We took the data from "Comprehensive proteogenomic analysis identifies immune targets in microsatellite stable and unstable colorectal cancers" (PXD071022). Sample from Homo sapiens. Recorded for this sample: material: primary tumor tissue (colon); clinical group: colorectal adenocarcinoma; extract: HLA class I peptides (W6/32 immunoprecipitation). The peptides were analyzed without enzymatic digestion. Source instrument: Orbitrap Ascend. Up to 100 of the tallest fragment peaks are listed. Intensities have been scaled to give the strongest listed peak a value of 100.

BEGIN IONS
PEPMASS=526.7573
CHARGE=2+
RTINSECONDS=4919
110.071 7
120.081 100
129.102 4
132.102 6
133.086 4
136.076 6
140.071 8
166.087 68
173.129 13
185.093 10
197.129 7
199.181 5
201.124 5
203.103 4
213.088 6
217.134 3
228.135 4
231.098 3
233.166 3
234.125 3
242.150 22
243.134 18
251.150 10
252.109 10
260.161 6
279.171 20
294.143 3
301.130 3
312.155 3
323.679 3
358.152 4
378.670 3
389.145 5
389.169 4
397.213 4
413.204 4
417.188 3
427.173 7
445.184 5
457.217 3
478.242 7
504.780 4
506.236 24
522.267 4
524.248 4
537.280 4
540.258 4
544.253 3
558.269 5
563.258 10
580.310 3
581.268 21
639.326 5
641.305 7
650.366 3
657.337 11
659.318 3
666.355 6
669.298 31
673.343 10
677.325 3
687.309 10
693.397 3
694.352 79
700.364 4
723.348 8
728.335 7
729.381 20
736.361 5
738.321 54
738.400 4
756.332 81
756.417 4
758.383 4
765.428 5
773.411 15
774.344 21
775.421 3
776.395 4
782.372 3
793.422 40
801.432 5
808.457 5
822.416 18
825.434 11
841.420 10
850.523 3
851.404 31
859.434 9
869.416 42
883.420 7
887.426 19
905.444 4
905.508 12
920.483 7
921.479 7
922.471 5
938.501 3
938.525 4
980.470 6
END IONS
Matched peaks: 110.071 Imm-H, 120.081 Imm-F, 136.076 Imm-Y, 166.087 y1, 173.129 TV-CO internal, 201.124 TV internal, 203.103 a2, 213.088 b2-H2O, 231.098 b2, 279.171 y2, 301.130 HY internal, 312.155 b3-H2O, 358.152 GHY internal, 378.670 b7-H2O^2, 445.184 GHYS internal, 457.217 VGHY internal, 506.236 b5-H2O, 524.248 b5, 659.318 a6, 669.298 b6-H2O, 687.309 b6, 723.348 y6, 756.332 b7-H2O, 774.344 b7, 822.416 y7, 859.434 a8, 869.416 b8-H2O, 887.426 b8
Best match: ETVGHYSLF
ID confidence: near certain
Elemental formula: C49H69N11O15 | Calculated mass: 1051.4975 Da | Precursor error: +2.5 ppm | Matched intensity: 45% | Protein: DENN domain-containing protein 2B (DENND2B, P78524) | Position in protein: 1036-1044 | Measured neutral mass: 1051.500 Da
Likely interfering peptide: NHISELVQL, 2+, precursor 526.79. Ions: 132.102 y1, 252.109 b2, 260.161 y2, 581.268 b5, 694.352 b6, 793.422 b7, 921.479 b8